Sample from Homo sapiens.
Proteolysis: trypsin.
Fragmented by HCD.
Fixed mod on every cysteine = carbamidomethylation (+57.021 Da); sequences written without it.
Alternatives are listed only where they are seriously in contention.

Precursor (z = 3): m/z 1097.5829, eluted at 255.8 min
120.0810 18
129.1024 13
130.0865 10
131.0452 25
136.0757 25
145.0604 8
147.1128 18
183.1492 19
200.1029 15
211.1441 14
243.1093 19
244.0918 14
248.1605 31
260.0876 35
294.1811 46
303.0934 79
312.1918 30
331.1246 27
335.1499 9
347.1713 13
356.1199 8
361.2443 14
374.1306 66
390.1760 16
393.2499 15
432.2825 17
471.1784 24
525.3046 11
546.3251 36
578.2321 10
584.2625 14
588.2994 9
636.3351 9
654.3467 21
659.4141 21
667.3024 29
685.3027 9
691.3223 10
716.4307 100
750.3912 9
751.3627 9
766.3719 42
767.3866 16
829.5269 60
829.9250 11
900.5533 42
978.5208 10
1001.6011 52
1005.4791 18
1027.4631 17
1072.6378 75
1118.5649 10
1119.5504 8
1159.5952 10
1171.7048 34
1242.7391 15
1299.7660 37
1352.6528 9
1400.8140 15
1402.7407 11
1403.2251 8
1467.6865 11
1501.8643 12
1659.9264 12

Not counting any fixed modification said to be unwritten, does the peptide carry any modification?
Reportable modification: yes; carbamylation on the N-terminus.

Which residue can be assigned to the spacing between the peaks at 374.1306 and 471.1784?
Observed 97.0478, residue mass 97.0528, matched to proline (P).

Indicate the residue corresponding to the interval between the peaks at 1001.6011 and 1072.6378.
Difference 71.0367, in line with alanine (A) (residue mass 71.0371).

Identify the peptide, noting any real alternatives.
(+43.01)-SGDAPLTVNELGTAYVSATTGAVATALGLNALTK [very strong]

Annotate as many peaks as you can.
m/z 716.43: y7
m/z 303.09: b3
m/z 1072.64: y11
m/z 374.13: b4
m/z 1001.60: y10
m/z 294.18: PLT-H2O internal
m/z 766.37: b8-H2O
m/z 900.55: y9
m/z 1299.77: y14
m/z 546.33: y5
m/z 1171.70: y12
m/z 248.16: y2
m/z 312.19: PLT internal
m/z 667.30: b7-H2O
m/z 131.05: b1
m/z 136.08: immonium Y
m/z 471.18: b5
m/z 654.35: PLTVNE internal
m/z 659.41: y6
m/z 183.15: PL-CO internal
m/z 147.11: y1
m/z 432.28: y4
m/z 1027.46: b10
m/z 1400.81: y15
m/z 1242.74: y13
m/z 244.09: NE internal
m/z 584.26: b6
m/z 361.24: y3
m/z 211.14: PL internal
m/z 129.10: y1-H2O
m/z 1501.86: y16
m/z 1659.93: y18
m/z 525.30: PLTVN internal
m/z 130.09: y1-NH3
m/z 356.12: b4-H2O